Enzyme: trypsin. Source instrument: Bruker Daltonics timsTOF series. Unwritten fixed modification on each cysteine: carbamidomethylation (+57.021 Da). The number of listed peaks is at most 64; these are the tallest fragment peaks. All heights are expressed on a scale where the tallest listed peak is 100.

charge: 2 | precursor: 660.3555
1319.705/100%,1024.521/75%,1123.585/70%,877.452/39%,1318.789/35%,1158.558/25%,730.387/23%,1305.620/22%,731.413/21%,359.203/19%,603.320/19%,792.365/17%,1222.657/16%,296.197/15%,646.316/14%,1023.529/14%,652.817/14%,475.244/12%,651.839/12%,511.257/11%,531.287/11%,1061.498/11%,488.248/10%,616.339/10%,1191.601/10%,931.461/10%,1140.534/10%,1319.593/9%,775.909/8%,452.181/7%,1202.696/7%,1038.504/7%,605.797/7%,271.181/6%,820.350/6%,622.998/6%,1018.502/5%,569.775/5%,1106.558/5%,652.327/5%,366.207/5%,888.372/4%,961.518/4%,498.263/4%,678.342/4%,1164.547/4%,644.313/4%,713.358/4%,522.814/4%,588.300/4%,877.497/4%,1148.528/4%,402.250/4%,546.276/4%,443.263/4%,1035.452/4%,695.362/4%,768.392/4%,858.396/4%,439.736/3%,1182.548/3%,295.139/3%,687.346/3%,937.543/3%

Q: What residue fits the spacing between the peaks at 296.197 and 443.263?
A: Delta = 147.066; match: phenylalanine (F) (residue mass 147.068).

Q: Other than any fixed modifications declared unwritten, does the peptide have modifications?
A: No, there is none to report.

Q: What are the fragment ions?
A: 359.20 is y3 | 488.25 is y4 | 616.34 is y5 | 730.39 is y6 | 877.45 is y7 | 1024.52 is y8 | 1123.59 is y9 | 1222.66 is y10 | 296.20 is b3 | 443.26 is b4 | 961.52 is b8 | 713.36 is y6-NH3 | 1106.56 is y9-NH3 | 603.32 is y10-NH3++ | 687.35 is b6-NH3 | 651.84 is precursor-NH3++ | 1319.71 is precursor

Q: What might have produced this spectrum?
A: PVVFFNKEPSR [99%]

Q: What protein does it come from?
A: D-galactose/methyl-galactoside binding periplasmic protein MglB (mglB, P0AEE5, Escherichia coli), residues 109 to 119.

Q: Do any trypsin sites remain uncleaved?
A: Yes, 1; the enzyme did not cut after K7.

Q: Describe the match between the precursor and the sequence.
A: The calculated m/z comes out at 660.3590, for an error of -5.2 ppm.

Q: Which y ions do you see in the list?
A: y3, y4, y5, y6, y7, y8, y9 and y10.